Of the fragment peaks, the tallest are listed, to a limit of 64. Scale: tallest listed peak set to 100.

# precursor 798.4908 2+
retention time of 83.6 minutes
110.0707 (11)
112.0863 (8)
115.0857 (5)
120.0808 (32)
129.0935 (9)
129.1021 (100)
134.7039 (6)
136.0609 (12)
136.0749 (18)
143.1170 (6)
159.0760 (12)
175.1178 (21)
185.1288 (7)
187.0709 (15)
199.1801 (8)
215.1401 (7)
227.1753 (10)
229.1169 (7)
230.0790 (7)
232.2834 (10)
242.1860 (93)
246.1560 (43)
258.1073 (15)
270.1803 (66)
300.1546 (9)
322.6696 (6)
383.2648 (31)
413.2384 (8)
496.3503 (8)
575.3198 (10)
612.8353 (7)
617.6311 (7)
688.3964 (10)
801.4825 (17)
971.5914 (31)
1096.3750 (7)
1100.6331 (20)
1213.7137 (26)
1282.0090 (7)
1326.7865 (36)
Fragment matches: 175.1178 is y1, 246.1560 is y2, 575.3198 is y5, 688.3964 is y6, 801.4825 is y7, 971.5914 is y9, 1100.6331 is y10, 1213.7137 is y11, 1326.7865 is y12, 270.1803 is b2, 383.2648 is b3, 496.3503 is b4, 129.1021 is a1, 242.1860 is a2, 159.0760 is internal-EG-CO, 187.0709 is internal-EG, 199.1801 is internal-II-CO, 215.1401 is internal-LT, 227.1753 is internal-II, 300.1546 is internal-LEG, 413.2384 is internal-ILEG, 112.0863 is immonium R-NH3
Peptide candidates:
1. [Carbamidomethyl]-VIILEGILLLTDAR - 65%
2. none of these - 35%
Precursor neutral mass: 1594.967 Da

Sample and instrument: The sample was taken from Escherichia coli. Peptides were generated by digestion with trypsin. Fragmentation was carried out by HCD, with Q Exactive as the instrument.